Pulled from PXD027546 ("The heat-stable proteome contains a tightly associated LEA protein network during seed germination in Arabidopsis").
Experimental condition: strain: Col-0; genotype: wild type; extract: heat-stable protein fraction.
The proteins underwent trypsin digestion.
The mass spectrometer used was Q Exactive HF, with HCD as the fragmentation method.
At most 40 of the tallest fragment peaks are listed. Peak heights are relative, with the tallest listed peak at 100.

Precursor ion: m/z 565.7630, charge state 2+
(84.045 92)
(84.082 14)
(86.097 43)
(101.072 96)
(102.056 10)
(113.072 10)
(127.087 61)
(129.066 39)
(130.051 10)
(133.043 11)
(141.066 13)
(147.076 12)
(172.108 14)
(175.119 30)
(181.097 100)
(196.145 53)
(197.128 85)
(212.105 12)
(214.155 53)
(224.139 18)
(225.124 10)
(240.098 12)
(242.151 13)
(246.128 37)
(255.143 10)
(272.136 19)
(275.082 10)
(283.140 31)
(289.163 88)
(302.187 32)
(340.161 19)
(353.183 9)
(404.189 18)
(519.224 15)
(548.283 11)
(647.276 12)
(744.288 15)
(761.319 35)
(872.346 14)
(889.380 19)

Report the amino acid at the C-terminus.
R = arginine.

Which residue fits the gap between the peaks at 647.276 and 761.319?
The difference is 114.043, which corresponds to asparagine (N), residue mass 114.043.

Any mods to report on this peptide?
No reportable modification.

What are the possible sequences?
QLQNQDDNR, 0.99

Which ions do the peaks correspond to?
84.045,Imm-Q-NH3
86.097,Imm-L/I
101.072,a1
175.119,y1
214.155,a2
224.139,b2-H2O
225.124,b2-NH3
242.151,b2
272.136,y2-NH3
289.163,y2
353.183,b3-NH3
404.189,y3
647.276,y5
744.288,y6-NH3
761.319,y6
872.346,y7-NH3
889.380,y7